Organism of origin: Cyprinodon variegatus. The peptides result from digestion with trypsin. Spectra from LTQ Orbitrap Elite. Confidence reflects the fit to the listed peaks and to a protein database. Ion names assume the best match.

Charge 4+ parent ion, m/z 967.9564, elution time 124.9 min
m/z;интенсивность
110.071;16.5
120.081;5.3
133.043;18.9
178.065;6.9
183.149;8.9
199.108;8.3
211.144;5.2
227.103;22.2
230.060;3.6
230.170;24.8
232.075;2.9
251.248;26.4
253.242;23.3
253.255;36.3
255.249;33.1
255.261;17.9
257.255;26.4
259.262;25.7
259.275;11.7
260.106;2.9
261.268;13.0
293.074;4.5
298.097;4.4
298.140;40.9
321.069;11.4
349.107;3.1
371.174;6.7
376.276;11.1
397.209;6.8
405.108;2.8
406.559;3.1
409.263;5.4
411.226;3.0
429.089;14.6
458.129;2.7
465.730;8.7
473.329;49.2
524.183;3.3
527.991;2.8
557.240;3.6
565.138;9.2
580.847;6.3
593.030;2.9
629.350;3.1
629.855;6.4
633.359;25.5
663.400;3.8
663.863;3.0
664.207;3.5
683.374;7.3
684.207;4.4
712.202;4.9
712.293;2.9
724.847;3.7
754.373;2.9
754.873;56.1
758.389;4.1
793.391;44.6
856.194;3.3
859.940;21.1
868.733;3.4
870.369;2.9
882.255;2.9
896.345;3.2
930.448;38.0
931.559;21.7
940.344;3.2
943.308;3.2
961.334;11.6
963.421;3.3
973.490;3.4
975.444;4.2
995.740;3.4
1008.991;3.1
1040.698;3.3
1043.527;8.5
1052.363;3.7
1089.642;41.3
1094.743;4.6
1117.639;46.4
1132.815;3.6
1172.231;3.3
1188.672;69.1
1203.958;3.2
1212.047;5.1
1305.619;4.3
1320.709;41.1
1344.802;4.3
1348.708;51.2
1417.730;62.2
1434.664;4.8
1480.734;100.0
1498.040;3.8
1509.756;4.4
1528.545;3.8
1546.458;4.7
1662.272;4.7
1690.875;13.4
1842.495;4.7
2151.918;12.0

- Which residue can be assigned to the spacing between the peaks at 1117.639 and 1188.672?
  Observed 71.033, residue mass 71.037, matched to alanine (A).

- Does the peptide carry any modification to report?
  Yes (a TMT 6/10/11-plex tag on the N-terminus, a TMT 6/10/11-plex tag on K2, carbamidomethylation on C8, carbamidomethylation on C9, carbamidomethylation on C16, carbamidomethylation on C17, carbamidomethylation on C23, carbamidomethylation on C24 and a TMT 6/10/11-plex tag on K26).

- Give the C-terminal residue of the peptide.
  Residue: lysine (K).

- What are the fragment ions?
  376.276 -> y1; 473.329 -> y2; 633.359 -> y3; 793.391 -> y4; 930.448 -> y5; 465.730 -> y5^2; 1043.527 -> y6; 1305.619 -> y8; 1434.664 -> y9; 409.263 -> b3^2; 931.559 -> b5; 1117.639 -> b6; 1188.672 -> b7; 1348.708 -> b8; 754.873 -> b9^2; 859.940 -> b11^2; 1089.642 -> a6; 1320.709 -> a8; 298.140 -> int PEA; 371.174 -> int C[Carbamidomethyl]PL; 397.209 -> int PEAV; 405.108 -> int C[Carbamidomethyl]ED; 411.226 -> int LPEA; 458.129 -> int HC[Carbamidomethyl]C[Carbamidomethyl]; 557.240 -> int PEAVC[Carbamidomethyl]; 565.138 -> int C[Carbamidomethyl]C[Carbamidomethyl]ED; 110.071 -> imm(H); 120.081 -> imm(F); 133.043 -> imm(C(cam)); 230.170 -> intact tag

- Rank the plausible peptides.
  [TMT6plex]-TK[TMT6plex]EGGWAC[Carbamidomethyl]C[Carbamidomethyl]PLPEAVC[Carbamidomethyl]C[Carbamidomethyl]EDFIHC[Carbamidomethyl]C[Carbamidomethyl]PK[TMT6plex] - 0.99